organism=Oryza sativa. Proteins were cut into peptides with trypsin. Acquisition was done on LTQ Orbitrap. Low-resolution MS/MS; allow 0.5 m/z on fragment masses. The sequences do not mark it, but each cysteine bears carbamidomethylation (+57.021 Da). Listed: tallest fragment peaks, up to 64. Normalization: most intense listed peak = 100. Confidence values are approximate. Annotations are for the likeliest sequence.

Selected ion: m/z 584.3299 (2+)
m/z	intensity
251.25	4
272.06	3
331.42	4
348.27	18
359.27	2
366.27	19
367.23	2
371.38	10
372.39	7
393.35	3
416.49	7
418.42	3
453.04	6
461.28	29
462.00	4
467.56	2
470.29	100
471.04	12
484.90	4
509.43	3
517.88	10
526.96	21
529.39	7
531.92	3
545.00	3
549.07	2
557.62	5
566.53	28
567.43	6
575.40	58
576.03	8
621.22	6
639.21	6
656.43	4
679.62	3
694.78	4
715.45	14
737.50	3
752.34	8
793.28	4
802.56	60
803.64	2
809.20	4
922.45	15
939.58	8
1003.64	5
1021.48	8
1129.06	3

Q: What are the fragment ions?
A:
- 359.27: y3 +LVK
- 416.49: y4 +G
- 529.39: y5 +L
- 715.45: y6 +W
- 802.56: y7 +S
- 939.58: y8 +H
- 470.29: y8 2+
- 526.96: y9 2+ +L
- 366.27: b3 +DLH
- 639.21: b5 +SW
- 752.34: b6 +L
- 809.20: b7 +G
- 922.45: b8 +L
- 1021.48: b9 +V
- 461.28: y8-H2O 2+
- 517.88: y9-H2O 2+
- 348.27: b3-H2O
- 621.22: b5-H2O
- 1003.64: b9-H2O
- 575.40: parent-H2O 2+
- 367.23: b3 isotope
- 803.64: y7 isotope

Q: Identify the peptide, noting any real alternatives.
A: {"DLHSWLGLVK": "firm, 99%"}

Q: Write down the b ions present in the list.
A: b3, b5, b6, b7, b8 and b9.

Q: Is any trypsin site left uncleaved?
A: No.

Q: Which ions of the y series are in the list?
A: y3, y4, y5, y6, y7, y8 and y9.

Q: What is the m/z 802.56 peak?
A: That peak, m/z 802.56, is y7: the last 7 residues (SWLGLVK), charge 1+.